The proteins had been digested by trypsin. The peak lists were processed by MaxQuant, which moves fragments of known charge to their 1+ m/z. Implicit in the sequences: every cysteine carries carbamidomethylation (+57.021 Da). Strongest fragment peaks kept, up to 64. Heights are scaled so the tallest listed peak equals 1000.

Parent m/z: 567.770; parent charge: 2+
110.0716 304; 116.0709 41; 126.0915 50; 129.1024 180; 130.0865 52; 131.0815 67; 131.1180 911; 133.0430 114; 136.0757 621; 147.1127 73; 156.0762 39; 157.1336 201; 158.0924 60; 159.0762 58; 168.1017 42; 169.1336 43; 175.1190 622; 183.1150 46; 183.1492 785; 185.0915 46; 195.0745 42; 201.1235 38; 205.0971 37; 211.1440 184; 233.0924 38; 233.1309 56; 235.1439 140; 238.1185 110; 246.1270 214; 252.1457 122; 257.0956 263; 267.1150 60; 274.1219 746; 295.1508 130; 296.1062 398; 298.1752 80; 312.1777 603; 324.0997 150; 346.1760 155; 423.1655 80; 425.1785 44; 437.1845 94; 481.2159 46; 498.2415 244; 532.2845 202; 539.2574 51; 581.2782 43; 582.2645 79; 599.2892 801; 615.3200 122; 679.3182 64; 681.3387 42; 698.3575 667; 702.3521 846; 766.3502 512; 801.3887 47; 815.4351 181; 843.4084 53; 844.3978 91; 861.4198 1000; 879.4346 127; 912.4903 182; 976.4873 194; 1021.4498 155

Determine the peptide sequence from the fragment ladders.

The precursor sits at m/z 567.770 with charge 2+, so the neutral mass is 1133.525 Da.

Start at 19.018 (water plus a proton) and follow the y series from the C-terminus:
y1 175.1190: +156.1012 = R
y2 312.1777: +137.0587 = H
y ion 498.2415: +186.0638 = a gap that may be W, or A + D, or E + G (this step gives no order)
y ion 599.2892: +101.0477 = T
y ion 698.3575: +99.0683 = V
y ion 861.4198: +163.0623 = Y
y ion 1021.4498: +160.0300 = C(+57.02)
From the last y ion to the whole peptide (MH+): 113.08 = L/I

The b series goes from the N-terminus, and its starting value is a proton (1.007):
b2 274.1219: +273.1146 = a gap that may be C(+57.02) + L/I, or S + W (this step gives no order)
b3 437.1845: +163.0626 = Y

Reading, N- to C-terminus: LCYVT{186.0638}HR (unresolved stretches are given as masses). Each L may be isoleucine.

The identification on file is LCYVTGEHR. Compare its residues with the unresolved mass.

The gap of 186.0638 is GE, calculated 186.064.
Peptide mass: 1133.529 Da (calculated).

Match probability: 99%
Matched peaks:
mz,ion
110.0716,imm H
131.0815,TG-28 internal
133.0430,imm C(cam)
136.0757,imm Y
158.0924,y1-17
159.0762,TG internal
175.1190,y1
201.1235,VT internal
246.1270,a2
274.1219,b2
295.1508,y2-17
296.1062,CY-28 internal
312.1777,y2
324.0997,CY internal
425.1785,TGEH internal
437.1845,b3
481.2159,y4-17
498.2415,y4
581.2782,y5-18
582.2645,y5-17
599.2892,y5
698.3575,y6
843.4084,y7-18
844.3978,y7-17
861.4198,y7
1021.4498,y8